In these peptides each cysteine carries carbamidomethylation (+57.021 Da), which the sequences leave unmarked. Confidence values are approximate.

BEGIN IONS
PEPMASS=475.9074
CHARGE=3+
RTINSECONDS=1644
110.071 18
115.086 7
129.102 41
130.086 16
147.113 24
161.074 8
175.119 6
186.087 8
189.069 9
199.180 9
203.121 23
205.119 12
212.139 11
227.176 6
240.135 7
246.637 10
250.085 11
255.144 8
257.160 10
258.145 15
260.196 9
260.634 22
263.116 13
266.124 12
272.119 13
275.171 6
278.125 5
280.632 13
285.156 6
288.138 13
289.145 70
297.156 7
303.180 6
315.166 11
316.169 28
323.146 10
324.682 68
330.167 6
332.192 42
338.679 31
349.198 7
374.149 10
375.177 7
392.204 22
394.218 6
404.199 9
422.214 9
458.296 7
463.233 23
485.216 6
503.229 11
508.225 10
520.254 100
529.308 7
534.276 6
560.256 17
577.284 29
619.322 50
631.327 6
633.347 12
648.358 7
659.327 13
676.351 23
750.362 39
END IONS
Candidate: PRHQ[+0.9840]GVMVGMGQK - low; PR[+0.9840]HQGVMVGMGQK - low
Measured neutral mass: 1424.700 Da
Peaks accounted for (top candidate): imm(H) (110.071), y1-H2O (129.102), y1-NH3 (130.086), y1 (147.113), internal GM-CO (161.074), internal GQ (186.087), internal GM (189.069), y2-H2O (257.160), y2-NH3 (258.145), b4²⁺ (260.634), y2 (275.171), b5-NH3²⁺ (280.632), internal GVM (288.138), b5²⁺ (289.145), y3-NH3 (315.166), b6-NH3²⁺ (330.167), y3 (332.192), b6²⁺ (338.679), internal GMGQ (374.149), b7²⁺ (404.199), y4 (463.233), b5-NH3 (560.256), b5 (577.284), y6 (619.322), a6 (648.358), b6-NH3 (659.327), b6 (676.351), y7 (750.362)

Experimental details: The sample material stems from Homo sapiens. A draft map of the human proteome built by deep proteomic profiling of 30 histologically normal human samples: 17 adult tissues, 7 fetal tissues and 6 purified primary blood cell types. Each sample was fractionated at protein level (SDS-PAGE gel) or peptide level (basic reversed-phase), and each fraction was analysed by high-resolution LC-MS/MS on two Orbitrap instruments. Sample conditions: clinical group: histologically normal; time: adult; material: retina; extract: basic reversed-phase peptide fractionation; method: basic reversed-phase fractionation, LTQ Orbitrap Elite; fraction: 06. Proteolysis was carried out with trypsin. The peptide ions were fragmented by HCD.